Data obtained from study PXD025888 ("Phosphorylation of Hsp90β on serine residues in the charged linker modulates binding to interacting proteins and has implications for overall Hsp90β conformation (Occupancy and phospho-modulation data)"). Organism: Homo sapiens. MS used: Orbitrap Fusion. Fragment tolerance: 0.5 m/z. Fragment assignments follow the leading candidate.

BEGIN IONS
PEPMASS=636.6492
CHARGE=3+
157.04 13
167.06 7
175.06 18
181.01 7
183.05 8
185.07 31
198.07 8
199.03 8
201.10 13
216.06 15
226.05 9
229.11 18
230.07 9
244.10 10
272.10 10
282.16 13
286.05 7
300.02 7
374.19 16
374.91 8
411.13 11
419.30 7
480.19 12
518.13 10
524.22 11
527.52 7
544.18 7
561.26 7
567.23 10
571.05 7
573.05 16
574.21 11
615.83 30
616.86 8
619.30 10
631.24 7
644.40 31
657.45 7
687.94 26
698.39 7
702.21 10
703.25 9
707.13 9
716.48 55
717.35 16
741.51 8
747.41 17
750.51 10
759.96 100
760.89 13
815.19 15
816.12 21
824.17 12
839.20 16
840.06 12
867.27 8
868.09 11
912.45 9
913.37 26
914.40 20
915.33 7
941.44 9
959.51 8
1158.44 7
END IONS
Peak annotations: 185.07 y1 | 282.16 y2 | 561.26 y4 | 747.41 y6 | 374.19 y6²⁺ | 959.51 y8 | 567.23 y10²⁺ | 411.13 y11³⁺ | 644.40 y12²⁺ | 687.94 y13²⁺ | 716.48 y14²⁺ | 759.96 y15²⁺ | 824.17 y16²⁺ | 867.27 y17²⁺ | 175.06 b2 | 167.06 y1-H2O | 941.44 y8-H2O | 157.04 b2-H2O | 244.10 b3-H2O | 524.22 y9²⁺ or b12²⁺ | 615.83 y11²⁺ or b14-H2O²⁺
Candidates:
* SSSQSGSGPSSPDSVLR[+10.0083]PR[+10.0083] (confidence 99%)
Modifications: a heavy SILAC label on R17 and a heavy SILAC label on R19
Error: +0.5 ppm
Intensity explained: 49%
Protein: Leucine-rich repeat and calponin homology domain-containing protein 4 (LRCH4, O75427)
Order not fixed by the main ion series: P12-D13, S14-V15, L16-R17